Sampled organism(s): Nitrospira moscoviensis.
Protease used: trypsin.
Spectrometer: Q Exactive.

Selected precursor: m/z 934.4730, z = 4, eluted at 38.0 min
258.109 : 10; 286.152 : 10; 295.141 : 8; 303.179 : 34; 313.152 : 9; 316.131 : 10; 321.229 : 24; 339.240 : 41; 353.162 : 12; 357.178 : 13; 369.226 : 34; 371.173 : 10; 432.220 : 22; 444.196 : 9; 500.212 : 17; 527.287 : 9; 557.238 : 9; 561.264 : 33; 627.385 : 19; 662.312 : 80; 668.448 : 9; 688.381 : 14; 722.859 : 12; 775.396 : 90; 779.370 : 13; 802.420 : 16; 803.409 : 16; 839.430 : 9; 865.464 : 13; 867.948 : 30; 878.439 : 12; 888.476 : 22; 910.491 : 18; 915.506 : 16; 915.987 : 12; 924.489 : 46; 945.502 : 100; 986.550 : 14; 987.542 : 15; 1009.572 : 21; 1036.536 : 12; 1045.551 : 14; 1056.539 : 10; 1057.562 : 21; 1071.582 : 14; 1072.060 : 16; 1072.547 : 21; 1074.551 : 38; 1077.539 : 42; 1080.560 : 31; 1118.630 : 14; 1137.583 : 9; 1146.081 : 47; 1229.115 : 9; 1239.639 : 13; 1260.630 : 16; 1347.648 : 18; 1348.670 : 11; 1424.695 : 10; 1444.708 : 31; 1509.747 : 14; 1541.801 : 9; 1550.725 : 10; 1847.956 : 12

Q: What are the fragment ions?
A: 258.11 -> int EQ, 286.15 -> y2-17, 303.18 -> y2, 313.15 -> int PGSA, 316.13 -> int WE, 321.23 -> b3-18, 339.24 -> b3, 353.16 -> int PSW-18, 371.17 -> int PSW, 432.22 -> y3, 500.21 -> int PSWE, 557.24 -> int PSWEG, 561.26 -> y4, 662.31 -> y5, 722.86 -> y12^2+, 775.40 -> y6, 779.37 -> y13-18^2+, 839.43 -> b15^2+, 867.95 -> b16^2+, 888.48 -> y7, 924.49 -> b17^2+, 945.50 -> y8, 1036.54 -> b20-17^2+, 1056.54 -> y9-18, 1074.55 -> y9, 1080.56 -> b21^2+, 1146.08 -> b22^2+, 1229.12 -> b24-18^2+, 1239.64 -> b11, 1260.63 -> y10, 1347.65 -> y11, 1444.71 -> y12, 1847.96 -> b17

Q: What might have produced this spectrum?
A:
#1 KPIPGQNDLFETVTHGLPGSAMPSWEGILTEEQR, almost certain, 99%

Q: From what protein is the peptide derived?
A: Putative Nitrite oxidoreductase, cytochrome c containing membrane subunit (NITMOv2_3640, A0A0K2GHE3), residues 112 to 145.

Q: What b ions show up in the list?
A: b3, b11, b15, b16, b17, b21 and b22.

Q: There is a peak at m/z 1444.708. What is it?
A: What appears at m/z 1444.708 is y12, namely the last 12 residues (PSWEGILTEEQR), charge 1+.

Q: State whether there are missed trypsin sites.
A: It has none.